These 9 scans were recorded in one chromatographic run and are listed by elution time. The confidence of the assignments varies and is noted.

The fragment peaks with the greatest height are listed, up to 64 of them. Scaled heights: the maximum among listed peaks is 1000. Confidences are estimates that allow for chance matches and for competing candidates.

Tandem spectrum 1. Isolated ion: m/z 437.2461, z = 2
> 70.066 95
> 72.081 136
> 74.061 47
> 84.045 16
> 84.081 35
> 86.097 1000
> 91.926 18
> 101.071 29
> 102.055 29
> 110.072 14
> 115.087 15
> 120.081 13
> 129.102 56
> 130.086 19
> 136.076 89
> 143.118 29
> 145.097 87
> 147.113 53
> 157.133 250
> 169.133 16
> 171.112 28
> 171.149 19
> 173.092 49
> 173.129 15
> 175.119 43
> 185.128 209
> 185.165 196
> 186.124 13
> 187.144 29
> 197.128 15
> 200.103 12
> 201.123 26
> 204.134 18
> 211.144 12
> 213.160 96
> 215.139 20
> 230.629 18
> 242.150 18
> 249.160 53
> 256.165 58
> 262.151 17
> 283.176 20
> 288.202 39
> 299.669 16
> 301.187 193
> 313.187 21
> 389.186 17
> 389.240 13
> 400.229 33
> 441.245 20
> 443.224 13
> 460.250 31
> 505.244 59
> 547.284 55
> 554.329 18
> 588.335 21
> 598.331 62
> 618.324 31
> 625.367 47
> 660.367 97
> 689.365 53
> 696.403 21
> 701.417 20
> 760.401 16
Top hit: LAAERGEK [45%]
Peaks accounted for: 84.045 = imm(E-18) | 84.081 = imm(K-17) | 86.097 = imm(L/I) | 102.055 = imm(E) | 129.102 = y1-18 | 130.086 = y1-17 | 147.113 = y1 | 157.133 = a2 | 185.128 = b2 | 256.165 = b3 | 262.151 = b5-18^2 | 299.669 = b6^2 | 598.331 = b6 | 618.324 = y5 | 689.365 = y6 | 760.401 = y7

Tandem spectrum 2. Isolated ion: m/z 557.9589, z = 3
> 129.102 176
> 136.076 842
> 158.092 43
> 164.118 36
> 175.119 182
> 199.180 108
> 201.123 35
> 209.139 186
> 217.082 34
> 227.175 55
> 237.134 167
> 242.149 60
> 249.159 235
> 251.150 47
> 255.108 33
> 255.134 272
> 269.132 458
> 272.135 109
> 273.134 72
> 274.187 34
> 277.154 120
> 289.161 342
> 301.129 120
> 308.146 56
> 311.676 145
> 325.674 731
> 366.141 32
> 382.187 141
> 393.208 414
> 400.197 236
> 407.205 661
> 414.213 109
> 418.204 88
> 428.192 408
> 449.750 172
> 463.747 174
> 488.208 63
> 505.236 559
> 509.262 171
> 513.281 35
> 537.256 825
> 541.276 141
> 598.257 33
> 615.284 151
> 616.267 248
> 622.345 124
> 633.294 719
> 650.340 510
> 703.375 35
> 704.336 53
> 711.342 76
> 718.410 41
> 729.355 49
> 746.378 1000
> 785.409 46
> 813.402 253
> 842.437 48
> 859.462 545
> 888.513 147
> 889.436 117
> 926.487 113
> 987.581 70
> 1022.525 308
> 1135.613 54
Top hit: [Acetyl]-M[Oxidation]DRRVPLSELQNR [55%]
Peaks accounted for: 158.092 = y1-17 | 175.119 = y1 | 272.135 = y2-17 | 289.161 = y2 | 400.197 = y3-17 | 407.205 = b6^2 | 463.747 = b7^2 | 513.281 = y4-17 | 729.355 = y6-17 | 746.378 = y6 | 785.409 = a6 | 813.402 = b6 | 842.437 = y7-17 | 859.462 = y7 | 926.487 = b7

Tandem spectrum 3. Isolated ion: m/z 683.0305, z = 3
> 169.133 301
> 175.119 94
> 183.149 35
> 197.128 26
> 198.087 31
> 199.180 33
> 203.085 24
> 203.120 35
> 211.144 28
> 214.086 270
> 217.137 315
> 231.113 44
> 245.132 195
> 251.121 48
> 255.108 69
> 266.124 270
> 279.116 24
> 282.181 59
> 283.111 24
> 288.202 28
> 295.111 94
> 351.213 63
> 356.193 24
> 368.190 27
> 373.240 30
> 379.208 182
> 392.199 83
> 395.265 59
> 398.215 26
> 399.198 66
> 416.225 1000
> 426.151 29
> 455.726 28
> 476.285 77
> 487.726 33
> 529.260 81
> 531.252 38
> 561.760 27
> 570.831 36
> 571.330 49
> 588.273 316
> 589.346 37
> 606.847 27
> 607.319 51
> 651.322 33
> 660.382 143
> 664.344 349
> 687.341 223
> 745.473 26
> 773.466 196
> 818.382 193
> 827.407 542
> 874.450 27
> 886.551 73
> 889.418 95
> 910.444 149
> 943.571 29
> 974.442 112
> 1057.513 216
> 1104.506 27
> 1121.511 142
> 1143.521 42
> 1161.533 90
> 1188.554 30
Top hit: AGHVPIALLGGGTAMIGDPSGR [60%]
Peaks accounted for: 175.119 = y1 | 266.124 = b3 | 282.181 = int(PIA) | 395.265 = int(PIAL) | 398.215 = y4-18 | 399.198 = y4-17 | 416.225 = y4 | 531.252 = y5 | 588.273 = y6

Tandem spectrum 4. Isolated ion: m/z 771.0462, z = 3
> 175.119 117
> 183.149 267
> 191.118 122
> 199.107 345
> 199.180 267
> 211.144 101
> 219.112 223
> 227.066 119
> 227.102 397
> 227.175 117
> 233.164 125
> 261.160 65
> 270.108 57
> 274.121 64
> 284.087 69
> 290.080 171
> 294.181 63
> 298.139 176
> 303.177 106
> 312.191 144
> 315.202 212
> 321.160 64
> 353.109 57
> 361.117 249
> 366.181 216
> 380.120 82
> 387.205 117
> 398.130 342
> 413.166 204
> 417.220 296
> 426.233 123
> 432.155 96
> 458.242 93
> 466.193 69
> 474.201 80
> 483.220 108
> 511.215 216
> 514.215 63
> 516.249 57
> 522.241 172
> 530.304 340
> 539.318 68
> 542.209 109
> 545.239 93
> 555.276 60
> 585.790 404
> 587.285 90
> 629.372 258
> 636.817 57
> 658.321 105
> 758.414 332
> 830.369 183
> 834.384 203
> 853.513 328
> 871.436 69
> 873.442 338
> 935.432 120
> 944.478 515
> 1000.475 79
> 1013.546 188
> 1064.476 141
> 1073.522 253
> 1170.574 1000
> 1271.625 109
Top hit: none found
Part of the spectrum fits: AFFIETPTNPMM[Oxidation]K (2+), giving 219.112 = b2 | 366.181 = b3 | 522.241 = y4 | 834.384 = y7 | 935.432 = y8 | 1064.476 = y9

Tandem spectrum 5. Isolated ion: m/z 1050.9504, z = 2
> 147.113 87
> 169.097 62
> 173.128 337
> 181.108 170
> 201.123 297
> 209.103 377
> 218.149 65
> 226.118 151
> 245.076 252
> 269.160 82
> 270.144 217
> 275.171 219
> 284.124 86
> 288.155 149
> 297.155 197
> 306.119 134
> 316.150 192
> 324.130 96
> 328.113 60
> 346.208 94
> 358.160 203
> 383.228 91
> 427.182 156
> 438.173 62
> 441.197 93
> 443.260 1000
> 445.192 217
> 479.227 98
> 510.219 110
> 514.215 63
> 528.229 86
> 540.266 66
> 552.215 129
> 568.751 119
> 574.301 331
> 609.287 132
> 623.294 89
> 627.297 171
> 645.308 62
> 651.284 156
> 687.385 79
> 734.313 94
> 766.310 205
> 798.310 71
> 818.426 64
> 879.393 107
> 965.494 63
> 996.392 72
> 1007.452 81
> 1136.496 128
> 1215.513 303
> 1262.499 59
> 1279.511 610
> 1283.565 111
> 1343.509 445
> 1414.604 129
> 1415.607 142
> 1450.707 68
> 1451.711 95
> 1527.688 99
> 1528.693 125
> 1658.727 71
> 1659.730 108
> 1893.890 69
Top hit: unidentified

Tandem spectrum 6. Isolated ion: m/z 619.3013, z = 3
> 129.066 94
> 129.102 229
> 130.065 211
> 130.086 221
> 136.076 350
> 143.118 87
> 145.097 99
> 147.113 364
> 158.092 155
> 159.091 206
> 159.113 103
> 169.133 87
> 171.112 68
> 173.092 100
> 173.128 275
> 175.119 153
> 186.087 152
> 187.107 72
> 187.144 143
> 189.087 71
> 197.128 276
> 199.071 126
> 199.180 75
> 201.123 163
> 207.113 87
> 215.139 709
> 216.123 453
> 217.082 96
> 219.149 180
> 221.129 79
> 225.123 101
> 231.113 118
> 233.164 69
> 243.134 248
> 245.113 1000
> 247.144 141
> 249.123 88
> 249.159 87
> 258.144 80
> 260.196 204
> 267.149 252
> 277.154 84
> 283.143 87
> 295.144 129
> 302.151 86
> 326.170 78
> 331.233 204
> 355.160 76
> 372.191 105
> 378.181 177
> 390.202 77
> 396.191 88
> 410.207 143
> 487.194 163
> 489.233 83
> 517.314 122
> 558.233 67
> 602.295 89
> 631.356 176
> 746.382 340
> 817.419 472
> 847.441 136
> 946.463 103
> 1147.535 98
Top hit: not identified

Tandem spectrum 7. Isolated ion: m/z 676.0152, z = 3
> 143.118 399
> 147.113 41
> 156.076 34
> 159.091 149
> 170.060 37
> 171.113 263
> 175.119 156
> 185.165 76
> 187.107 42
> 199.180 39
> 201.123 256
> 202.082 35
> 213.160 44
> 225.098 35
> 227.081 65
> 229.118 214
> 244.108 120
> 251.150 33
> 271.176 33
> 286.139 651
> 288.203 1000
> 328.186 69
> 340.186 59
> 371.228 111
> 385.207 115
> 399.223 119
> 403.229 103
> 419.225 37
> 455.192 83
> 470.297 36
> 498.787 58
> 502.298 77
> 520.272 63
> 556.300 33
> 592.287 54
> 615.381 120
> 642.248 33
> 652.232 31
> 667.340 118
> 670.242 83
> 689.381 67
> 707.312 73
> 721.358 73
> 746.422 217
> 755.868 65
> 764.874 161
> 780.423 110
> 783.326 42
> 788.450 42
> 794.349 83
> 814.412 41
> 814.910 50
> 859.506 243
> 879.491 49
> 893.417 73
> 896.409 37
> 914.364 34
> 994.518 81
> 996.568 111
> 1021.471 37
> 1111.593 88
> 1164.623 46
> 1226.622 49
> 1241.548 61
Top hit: GIDLVSGGTDNHLMLVDLR selected as M+1 [90%]
Peaks accounted for: 143.118 = a2 | 171.113 = b2 | 175.119 = y1 | 185.165 = int(LV-28) | 187.107 = int(VS) | 201.123 = int(ID-28) | 202.082 = int(SGG) | 213.160 = int(LV) | 229.118 = int(ID) | 251.150 = int(HL) | 271.176 = y2-17 | 286.139 = b3 | 288.203 = y2 | 328.186 = int(DLV) | 371.228 = a4 | 399.223 = b4 | 403.229 = y3 | 498.787 = y8^2 | 502.298 = y4 | 615.381 = y5 | 746.422 = y6 | 755.868 = y14-17^2 | 859.506 = y7 | 996.568 = y8

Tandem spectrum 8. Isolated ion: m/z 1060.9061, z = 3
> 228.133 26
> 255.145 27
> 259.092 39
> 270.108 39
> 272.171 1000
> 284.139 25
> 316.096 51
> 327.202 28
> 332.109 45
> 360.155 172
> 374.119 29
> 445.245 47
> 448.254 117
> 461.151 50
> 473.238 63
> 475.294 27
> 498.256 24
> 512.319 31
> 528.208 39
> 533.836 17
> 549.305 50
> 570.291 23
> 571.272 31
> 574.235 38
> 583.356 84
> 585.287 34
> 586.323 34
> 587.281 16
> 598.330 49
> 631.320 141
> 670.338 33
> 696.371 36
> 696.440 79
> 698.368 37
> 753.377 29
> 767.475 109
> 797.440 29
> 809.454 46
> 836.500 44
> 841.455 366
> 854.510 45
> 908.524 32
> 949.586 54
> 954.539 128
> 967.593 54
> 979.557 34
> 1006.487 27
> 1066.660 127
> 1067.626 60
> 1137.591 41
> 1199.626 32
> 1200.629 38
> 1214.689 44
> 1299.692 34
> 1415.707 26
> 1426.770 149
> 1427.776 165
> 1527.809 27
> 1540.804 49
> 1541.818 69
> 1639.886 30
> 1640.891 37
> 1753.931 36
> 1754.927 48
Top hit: unidentified

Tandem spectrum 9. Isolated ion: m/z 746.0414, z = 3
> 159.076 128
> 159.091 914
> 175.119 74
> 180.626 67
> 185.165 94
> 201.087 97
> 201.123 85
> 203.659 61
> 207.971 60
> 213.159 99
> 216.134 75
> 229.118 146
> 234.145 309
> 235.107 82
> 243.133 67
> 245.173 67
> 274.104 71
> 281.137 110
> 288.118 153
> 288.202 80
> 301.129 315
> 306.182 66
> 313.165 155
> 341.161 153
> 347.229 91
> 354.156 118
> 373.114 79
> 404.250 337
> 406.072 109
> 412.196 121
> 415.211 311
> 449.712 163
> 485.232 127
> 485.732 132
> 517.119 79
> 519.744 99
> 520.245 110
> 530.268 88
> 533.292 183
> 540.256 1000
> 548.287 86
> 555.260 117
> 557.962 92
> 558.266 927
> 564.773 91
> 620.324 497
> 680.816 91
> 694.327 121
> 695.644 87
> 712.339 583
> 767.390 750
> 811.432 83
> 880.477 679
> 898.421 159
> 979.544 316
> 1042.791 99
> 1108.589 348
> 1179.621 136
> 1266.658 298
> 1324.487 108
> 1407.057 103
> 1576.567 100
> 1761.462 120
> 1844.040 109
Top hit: no confident match
Part of the spectrum fits: HYASVPGWASAEVIFSEGLSK (3+), giving 234.145 = y2 | 301.129 = b2 | 347.229 = y3 | 404.250 = y4 | 533.292 = y5 | 558.266 = b5 | 620.324 = y6 | 712.339 = b7 | 767.390 = y7 | 880.477 = y8 | 898.421 = b8 | 979.544 = y9 | 1108.589 = y10 | 1179.621 = y11 | 1266.658 = y12

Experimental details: Conditions of this sample: organism: SEM1b microbial consortium (Ruminiclostridium thermocellum, Coprothermobacter proteolyticus, Methanothermobacter thermautotrophicus and others); material: cells from culture; medium: spruce cellulose medium; time: 13 h. The proteins underwent trypsin digestion. The measurements used Q Exactive as the mass spectrometer and HCD for fragmentation.